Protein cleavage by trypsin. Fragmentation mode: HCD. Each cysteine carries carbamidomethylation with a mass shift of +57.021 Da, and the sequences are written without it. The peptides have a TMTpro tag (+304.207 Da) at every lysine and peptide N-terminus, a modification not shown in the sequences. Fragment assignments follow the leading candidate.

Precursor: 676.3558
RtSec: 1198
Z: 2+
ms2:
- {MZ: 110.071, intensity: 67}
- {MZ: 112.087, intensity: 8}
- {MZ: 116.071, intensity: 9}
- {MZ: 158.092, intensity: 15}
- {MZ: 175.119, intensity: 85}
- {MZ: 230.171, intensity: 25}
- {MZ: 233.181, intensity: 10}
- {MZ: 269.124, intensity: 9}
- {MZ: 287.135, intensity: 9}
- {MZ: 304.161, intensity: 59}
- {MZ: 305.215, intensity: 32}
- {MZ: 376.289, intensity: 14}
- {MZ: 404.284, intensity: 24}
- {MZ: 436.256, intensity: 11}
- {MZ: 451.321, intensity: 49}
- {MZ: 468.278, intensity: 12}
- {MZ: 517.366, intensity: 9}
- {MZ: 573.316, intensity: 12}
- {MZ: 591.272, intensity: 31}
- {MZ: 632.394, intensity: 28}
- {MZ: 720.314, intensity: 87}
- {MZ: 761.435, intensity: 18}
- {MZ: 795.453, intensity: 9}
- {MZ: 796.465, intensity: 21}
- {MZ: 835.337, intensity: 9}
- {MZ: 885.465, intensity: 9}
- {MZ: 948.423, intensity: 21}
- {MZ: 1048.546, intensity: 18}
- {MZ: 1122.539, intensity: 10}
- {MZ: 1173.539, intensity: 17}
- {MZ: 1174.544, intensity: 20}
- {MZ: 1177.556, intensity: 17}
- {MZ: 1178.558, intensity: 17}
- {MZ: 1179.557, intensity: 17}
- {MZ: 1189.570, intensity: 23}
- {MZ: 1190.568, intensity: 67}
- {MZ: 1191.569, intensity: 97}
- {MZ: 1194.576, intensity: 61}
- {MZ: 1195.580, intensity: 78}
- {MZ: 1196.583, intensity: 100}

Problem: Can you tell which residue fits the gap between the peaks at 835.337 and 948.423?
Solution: Difference 113.086, in line with leucine or isoleucine (L/I) (residue mass 113.084).

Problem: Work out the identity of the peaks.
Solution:
175.119,y1+ +R
304.161,y2+ +E
591.272,y5+ +TGE
720.314,y6+ +E
835.337,y7+ +D
948.423,y8+ +L
404.284,b1+ +V
517.366,b2+ +L
632.394,b3+ +D
761.435,b4+ +E
1048.546,b7+ +TGE
158.092,y1-NH3+
287.135,y2-NH3+
376.289,a1+
112.087,R-NH3 immonium
305.215,tag ion

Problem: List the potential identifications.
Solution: {"VLDETGEER": 0.99}

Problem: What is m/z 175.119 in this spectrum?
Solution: The signal at m/z 175.119 is annotated y1+: the last residue (R), charge 1+.